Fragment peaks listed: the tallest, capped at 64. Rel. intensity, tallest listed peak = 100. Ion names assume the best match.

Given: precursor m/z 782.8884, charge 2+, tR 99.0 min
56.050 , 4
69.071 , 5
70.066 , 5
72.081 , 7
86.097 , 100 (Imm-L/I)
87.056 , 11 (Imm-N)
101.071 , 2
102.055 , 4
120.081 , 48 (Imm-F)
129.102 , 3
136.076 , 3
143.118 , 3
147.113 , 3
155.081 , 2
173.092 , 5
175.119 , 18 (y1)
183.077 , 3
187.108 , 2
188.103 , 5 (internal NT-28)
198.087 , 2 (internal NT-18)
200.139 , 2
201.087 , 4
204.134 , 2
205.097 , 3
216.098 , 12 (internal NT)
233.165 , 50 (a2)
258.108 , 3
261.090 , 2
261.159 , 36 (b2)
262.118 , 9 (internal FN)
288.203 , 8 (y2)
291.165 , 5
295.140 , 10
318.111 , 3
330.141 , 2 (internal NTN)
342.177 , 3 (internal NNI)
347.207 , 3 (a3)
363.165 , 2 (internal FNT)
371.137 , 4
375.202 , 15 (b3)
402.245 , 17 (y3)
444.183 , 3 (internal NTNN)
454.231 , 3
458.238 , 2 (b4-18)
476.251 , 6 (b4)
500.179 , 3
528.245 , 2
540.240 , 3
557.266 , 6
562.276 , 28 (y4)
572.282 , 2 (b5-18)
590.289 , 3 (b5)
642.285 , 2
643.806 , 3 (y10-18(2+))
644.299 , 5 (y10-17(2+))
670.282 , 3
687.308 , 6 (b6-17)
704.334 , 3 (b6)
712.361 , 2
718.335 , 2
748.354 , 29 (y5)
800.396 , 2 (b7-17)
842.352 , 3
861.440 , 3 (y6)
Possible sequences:
#1 IFNTNNIWC[+57.0215]NLR, probability 99%
Chemical formula: C69H105N21O19S
Intensity explained: 79%
Observed mass: 1563.762 Da

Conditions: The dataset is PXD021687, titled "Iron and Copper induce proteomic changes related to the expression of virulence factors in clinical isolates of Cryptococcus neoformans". The sample under study is from Cryptococcus neoformans VNI. Sample conditions: strain: clinical isolate 2807 (VNI); material: cytoplasmic protein extract of yeast cells; medium: minimal medium. Digestion: trypsin. The data come from Q Exactive HF.